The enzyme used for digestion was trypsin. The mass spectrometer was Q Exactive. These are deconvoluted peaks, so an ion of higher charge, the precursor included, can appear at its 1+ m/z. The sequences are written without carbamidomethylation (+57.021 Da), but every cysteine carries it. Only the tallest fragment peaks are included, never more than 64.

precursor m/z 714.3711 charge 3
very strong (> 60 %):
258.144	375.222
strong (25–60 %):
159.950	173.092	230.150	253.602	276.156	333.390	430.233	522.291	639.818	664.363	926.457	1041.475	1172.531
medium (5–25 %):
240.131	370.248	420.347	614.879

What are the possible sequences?
1. ATKEQLKAVMDDFAAFVEK | very high

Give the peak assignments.
375.22 (y3) | 258.14 (y2-H2O) | 522.29 (y4) | 1041.48 (y9) | 276.16 (y2) | 926.46 (y8) | 1172.53 (y10) | 173.09 (b2) | 430.23 (b4) | 664.36 (y6) | 230.15 (int. TK)

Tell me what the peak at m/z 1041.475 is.
At m/z 1041.475 the ion is y9, which denotes the last 9 residues (DDFAAFVEK), charge 1+.

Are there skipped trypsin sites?
2, C-terminal to K3 and K7.

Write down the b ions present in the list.
b2 and b4.

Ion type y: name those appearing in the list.
y2, y3, y4, y6, y8, y9 and y10.